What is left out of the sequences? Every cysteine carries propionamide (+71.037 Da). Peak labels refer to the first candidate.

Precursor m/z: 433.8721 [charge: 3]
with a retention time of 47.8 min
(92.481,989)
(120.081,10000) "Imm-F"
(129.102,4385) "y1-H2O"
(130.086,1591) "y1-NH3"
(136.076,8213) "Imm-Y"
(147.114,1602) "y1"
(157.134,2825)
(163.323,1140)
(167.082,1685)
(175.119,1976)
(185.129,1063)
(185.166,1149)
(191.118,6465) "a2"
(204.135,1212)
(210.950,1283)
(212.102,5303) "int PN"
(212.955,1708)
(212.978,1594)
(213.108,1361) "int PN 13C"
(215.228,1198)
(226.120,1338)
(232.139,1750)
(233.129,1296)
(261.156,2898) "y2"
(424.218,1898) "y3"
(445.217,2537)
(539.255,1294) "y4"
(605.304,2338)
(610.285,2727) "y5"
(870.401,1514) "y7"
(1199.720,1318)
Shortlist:
1. AFPNPYADYNK (99%)
Modified residues: none
Chemical formula: C61H82N14O18
Mass error: +1.0 ppm
Explained intensity: 63%
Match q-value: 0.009
From protein: Glutathione S-transferase LANCL1 (LANCL1, F1MVX2)
Taxon: Bos taurus
Measured neutral mass: 1298.594 Da

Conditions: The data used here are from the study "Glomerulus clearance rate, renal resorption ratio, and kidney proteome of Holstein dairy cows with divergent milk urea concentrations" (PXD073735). The biological source of the sample is Bos taurus. Sample details: strain: German Holstein; material: kidney cortex and medulla; medium: total mixed ration, 15% crude protein. Peptides were generated by digestion with trypsin. Instrument used: Q Exactive HF.